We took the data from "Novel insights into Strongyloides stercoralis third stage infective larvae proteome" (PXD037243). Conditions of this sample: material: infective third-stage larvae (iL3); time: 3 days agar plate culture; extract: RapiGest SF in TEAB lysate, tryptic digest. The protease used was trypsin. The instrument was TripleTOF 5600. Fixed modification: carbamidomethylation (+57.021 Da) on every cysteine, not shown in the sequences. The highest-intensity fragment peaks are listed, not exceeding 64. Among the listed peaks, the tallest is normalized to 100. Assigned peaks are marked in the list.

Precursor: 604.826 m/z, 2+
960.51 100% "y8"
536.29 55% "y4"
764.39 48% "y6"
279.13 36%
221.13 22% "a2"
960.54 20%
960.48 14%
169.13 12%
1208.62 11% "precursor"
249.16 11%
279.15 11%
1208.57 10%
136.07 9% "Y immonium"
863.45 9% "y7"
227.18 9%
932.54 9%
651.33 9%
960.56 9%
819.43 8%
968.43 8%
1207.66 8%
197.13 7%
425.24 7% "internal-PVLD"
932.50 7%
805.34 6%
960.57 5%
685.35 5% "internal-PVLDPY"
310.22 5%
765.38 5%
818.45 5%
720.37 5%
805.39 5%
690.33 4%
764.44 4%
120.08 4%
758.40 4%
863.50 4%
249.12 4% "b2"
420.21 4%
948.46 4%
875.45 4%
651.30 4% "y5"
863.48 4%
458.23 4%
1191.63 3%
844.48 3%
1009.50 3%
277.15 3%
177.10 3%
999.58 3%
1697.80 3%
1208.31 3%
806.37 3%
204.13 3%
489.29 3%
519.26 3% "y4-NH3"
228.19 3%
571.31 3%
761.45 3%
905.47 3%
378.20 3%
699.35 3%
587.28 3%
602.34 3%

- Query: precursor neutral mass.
  Computed: 1207.637 Da. Method: (m/z − 1.00728) × 2.

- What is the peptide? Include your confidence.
  TFPVLDPYTR
Confidence: confident, 98%